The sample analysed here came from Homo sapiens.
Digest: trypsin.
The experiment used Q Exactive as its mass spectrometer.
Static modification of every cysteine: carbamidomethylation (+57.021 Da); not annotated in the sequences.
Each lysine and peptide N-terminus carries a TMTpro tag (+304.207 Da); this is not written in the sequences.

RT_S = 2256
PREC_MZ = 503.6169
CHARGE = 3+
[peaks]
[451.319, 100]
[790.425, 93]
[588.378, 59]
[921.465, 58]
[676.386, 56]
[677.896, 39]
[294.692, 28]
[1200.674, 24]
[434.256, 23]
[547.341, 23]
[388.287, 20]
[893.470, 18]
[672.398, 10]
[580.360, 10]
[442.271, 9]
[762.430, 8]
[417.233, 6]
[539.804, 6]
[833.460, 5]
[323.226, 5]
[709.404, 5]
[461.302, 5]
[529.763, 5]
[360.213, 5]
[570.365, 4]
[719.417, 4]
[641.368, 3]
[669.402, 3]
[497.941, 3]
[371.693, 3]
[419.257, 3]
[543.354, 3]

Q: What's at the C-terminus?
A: Lysine, symbol K.

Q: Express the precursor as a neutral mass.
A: The calculation (m/z − 1.00728) × 3 returns 1507.829 Da.

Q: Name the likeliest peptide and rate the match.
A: ELENMHK
Match probability: 0.99

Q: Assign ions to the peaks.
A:
m/z 451.319: y1
m/z 588.378: y2
m/z 294.692: y2²⁺
m/z 719.417: y3
m/z 360.213: y3²⁺
m/z 833.460: y4
m/z 417.233: y4²⁺
m/z 434.256: b1
m/z 547.341: b2
m/z 676.386: b3
m/z 790.425: b4
m/z 921.465: b5
m/z 529.763: b6²⁺
m/z 570.365: y2-H2O
m/z 762.430: a4
m/z 893.470: a5
m/z 497.941: precursor-NH3³⁺